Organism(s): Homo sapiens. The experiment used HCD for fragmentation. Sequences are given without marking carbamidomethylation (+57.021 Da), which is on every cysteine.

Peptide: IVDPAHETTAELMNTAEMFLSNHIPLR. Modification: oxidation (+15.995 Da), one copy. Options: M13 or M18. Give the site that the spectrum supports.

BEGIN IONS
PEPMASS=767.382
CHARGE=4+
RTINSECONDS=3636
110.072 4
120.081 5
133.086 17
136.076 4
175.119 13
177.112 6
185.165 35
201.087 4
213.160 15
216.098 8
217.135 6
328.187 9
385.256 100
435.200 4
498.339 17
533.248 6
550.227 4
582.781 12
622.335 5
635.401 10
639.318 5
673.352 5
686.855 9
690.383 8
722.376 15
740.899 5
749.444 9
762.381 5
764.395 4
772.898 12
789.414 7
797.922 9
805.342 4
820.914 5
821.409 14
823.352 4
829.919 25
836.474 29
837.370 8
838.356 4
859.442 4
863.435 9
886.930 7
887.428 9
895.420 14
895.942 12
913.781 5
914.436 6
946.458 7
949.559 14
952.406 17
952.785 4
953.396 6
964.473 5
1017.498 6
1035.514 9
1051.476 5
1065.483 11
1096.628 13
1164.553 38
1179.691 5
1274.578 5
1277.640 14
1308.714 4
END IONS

The residue carrying it is M18: IVDPAHETTAELMNTAEM[+15.9949]FLSNHIPLR. The assignment to M18 agrees with y12(2+) at 722.376, y13(2+) at 772.898 and y14(2+) at 829.919, while the assignment to M13 does not.

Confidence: confident, 99%
Marked peaks:
y1: 175.119
y3: 385.256
y4: 498.339
y5: 635.401
y6: 749.444
y7: 836.474
y8: 949.559
y9: 1096.628
y10(2+): 622.335
y11(2+): 686.855
y12(2+): 722.376
y13(2+): 772.898
y14(2+): 829.919
y24(3+): 913.781
b2: 213.160
b3: 328.187
b7: 762.381
b9: 964.473
b10: 1035.514
b11: 1164.553
b11(2+): 582.781
b12: 1277.640
b12(2+): 639.318
y11-CH4SO: 1308.714
y13-CH4SO(2+): 740.899
y14-CH4SO(2+): 797.922
y14-H2O(2+): 820.914
y14-NH3(2+): 821.409
y15-NH3(2+): 886.930
b9-H2O: 946.458
b10-H2O: 1017.498
a2: 185.165
internal-AE: 201.087
internal-NT: 216.098
internal-PAHE: 435.200
immonium H: 110.072
immonium F: 120.081
y15-NH3(2+) M+1: 887.428